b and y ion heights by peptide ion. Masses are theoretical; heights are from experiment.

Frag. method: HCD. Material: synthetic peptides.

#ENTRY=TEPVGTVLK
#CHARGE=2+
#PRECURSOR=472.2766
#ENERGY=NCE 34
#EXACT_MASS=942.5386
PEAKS
147.113,"0.14" [y1]
231.098,"0.40" [b2]
260.197,"0.14" [y2]
357.231,"0.74" [y7++]
359.265,"0.08" [y3]
460.313,"0.04" [y4]
517.334,"0.57" [y5]
616.403,"0.32" [y6]
713.456,"1.00" [y7]

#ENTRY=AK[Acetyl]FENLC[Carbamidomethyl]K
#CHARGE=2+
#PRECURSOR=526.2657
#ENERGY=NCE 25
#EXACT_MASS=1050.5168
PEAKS
147.113,"0.06" [y1]
242.150,"0.57" [b2]
307.143,"0.15" [y2]
389.218,"0.08" [b3]
420.228,"0.04" [y3]
490.747,"0.19" [y7++]
518.261,"0.03" [b4]
534.270,"0.08" [y4]
632.304,"0.02" [b5]
663.313,"0.18" [y5]
745.388,"0.06" [b6]
810.381,"1.00" [y6]
905.419,"0.02" [b7]

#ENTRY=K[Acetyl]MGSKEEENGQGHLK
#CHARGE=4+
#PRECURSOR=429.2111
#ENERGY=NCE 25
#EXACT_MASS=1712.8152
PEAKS
147.113,"0.38" [y1]
199.132,"0.07" [y3++]
227.642,"0.06" [y4++]
260.197,"0.23" [y2]
302.153,"0.27" [b2]
320.182,"0.22" [y6++]
377.204,"0.06" [y7++]
397.256,"0.05" [y3]
416.697,"0.09" [b7++]
423.546,"0.08" [y11+++]
452.557,"0.07" [y12+++]
454.277,"0.76" [y4]
471.564,"1.00" [y13+++]
481.218,"0.09" [b8++]
485.549,"0.07" [b13+++]
506.246,"0.06" [y9++]
515.244,"0.59" [y14+++]
538.240,"0.08" [b9++]
566.751,"0.22" [b10++]
582.336,"0.09" [y5]
639.357,"0.18" [y6]
706.842,"0.21" [y13++]
753.400,"0.06" [y7]

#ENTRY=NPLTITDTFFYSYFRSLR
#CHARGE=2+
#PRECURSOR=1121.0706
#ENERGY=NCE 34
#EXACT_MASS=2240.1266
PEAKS
175.119,"0.72" [y1]
212.103,"0.11" [b2]
288.203,"0.23" [y2]
325.187,"0.24" [b3]
375.235,"0.09" [y3]
426.235,"0.19" [b4]
693.354,"0.09" [y10++]
743.878,"1.00" [y11++]
801.391,"0.10" [y12++]
1064.049,"0.22" [y17++]
1486.748,"0.19" [y11]
1702.822,"0.08" [y13]

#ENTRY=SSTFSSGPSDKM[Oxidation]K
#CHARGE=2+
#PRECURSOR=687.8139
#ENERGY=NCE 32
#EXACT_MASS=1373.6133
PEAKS
147.113,"0.14" [y1]
175.071,"0.14" [b2]
276.119,"0.27" [b3]
294.148,"0.21" [y2]
389.692,"0.04" [y7++]
422.243,"0.25" [y3]
423.187,"0.08" [b4]
433.208,"0.11" [y8++]
476.724,"0.17" [y9++]
510.219,"0.05" [b5]
537.270,"0.08" [y4]
541.243,"0.07" [b11++]
550.258,"0.29" [y10++]
600.782,"0.37" [y11++]
644.298,"0.10" [y12++]
721.355,"0.35" [y6]
778.376,"0.59" [y7]
865.408,"0.62" [y8]
952.440,"1.00" [y9]
1099.509,"0.35" [y10]
1200.557,"0.06" [y11]
1228.515,"0.06" [b12]

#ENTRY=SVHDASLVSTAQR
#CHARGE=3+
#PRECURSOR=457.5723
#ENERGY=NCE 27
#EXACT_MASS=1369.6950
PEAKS
175.119,"0.08" [y1]
187.108,"0.03" [b2]
238.135,"0.02" [y4++]
281.651,"0.03" [y5++]
303.178,"0.06" [y2]
324.167,"0.04" [b3]
355.677,"0.02" [b7++]
374.215,"0.22" [y3]
405.211,"0.01" [b8++]
439.194,"0.04" [b4]
448.727,"0.03" [b9++]
475.262,"0.23" [y4]
510.231,"0.11" [b5]
562.294,"1.00" [y5]
597.263,"0.25" [b6]
661.363,"0.12" [y6]
710.347,"0.34" [b7]
809.415,"0.05" [b8]
896.447,"0.01" [b9]

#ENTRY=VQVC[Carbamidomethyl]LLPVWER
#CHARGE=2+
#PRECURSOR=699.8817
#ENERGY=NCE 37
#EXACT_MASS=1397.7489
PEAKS
175.119,"0.22" [y1]
228.134,"0.78" [b2]
304.162,"0.04" [y2]
327.203,"0.12" [b3]
487.233,"0.02" [b4]
490.241,"0.09" [y3]
589.309,"0.03" [y4]
600.317,"0.02" [b5]
686.362,"1.00" [y5]
799.446,"0.38" [y6]
912.530,"0.33" [y7]
1072.561,"0.63" [y8]
1171.629,"0.63" [y9]

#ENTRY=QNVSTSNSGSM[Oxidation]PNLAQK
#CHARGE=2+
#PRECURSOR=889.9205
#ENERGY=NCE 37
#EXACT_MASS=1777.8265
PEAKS
147.113,"0.15" [y1]
243.109,"0.76" [b2]
275.171,"0.18" [y2]
342.177,"0.30" [b3]
346.208,"0.35" [y3]
429.209,"0.02" [b4]
459.293,"0.16" [y4]
573.336,"0.07" [y5]
670.388,"1.00" [y6]
817.424,"0.06" [y7]
904.456,"0.03" [y8]
961.477,"0.09" [y9]
1048.509,"0.07" [y10]
1109.453,"0.01" [b11]
1162.552,"0.05" [y11]
1249.584,"0.05" [y12]
1350.632,"0.02" [y13]
1437.664,"0.03" [y14]
1536.732,"0.01" [y15]

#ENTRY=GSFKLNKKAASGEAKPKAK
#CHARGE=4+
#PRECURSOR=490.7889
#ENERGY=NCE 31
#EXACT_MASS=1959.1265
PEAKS
145.061,"0.12" [b2]
147.113,"0.18" [y1]
218.150,"0.17" [y2]
222.152,"0.11" [y4++]
286.200,"0.03" [y5++]
292.129,"0.04" [b3]
321.719,"0.29" [y6++]
346.245,"0.05" [y3]
395.903,"0.14" [y12+++]
414.751,"0.04" [y8++]
420.224,"0.05" [b4]
438.602,"0.03" [y13+++]
440.242,"0.03" [b13+++]
443.298,"1.00" [y4]
452.274,"0.29" [b8++]
458.267,"0.17" [y9++]
476.616,"0.03" [y14+++]
487.793,"0.15" [b9++]
493.785,"0.18" [y10++]
506.619,"0.03" [b15+++]
514.310,"0.17" [y15+++]
523.311,"0.08" [b10++]
529.304,"0.49" [y11++]
533.308,"0.13" [b5]
538.970,"0.01" [b16+++]
557.009,"0.17" [y16+++]
566.827,"0.04" [b11++]
581.669,"0.07" [b17+++]
593.351,"0.17" [y12++]
595.338,"0.07" [b12++]
605.348,"0.11" [b18+++]
606.032,"0.23" [y17+++]
642.430,"0.05" [y6]
647.351,"0.07" [b6]
657.399,"0.02" [y13++]
659.859,"0.31" [b13++]
695.378,"0.26" [b14++]
759.425,"0.03" [b15++]
770.962,"0.03" [y15++]
771.472,"0.05" [y7]
775.446,"0.06" [b7]
828.494,"0.02" [y8]
915.526,"0.04" [y9]
986.563,"0.01" [y10]
1045.615,"0.01" [b10]

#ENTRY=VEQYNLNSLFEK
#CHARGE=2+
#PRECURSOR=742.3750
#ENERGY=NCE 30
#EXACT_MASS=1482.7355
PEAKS
147.113,"0.26" [y1]
229.118,"0.74" [b2]
276.155,"0.35" [y2]
357.177,"0.65" [b3]
423.224,"0.67" [y3]
520.240,"0.11" [b4]
536.308,"0.21" [y4]
564.290,"0.01" [y9++]
623.340,"0.46" [y5]
628.320,"0.11" [y10++]
634.283,"0.04" [b5]
692.841,"0.03" [y11++]
737.383,"0.84" [y6]
747.367,"0.09" [b6]
850.467,"0.53" [y7]
948.442,"0.05" [b8]
964.510,"1.00" [y8]
1061.526,"0.02" [b9]
1127.573,"0.99" [y9]
1255.632,"0.41" [y10]
1384.674,"0.06" [y11]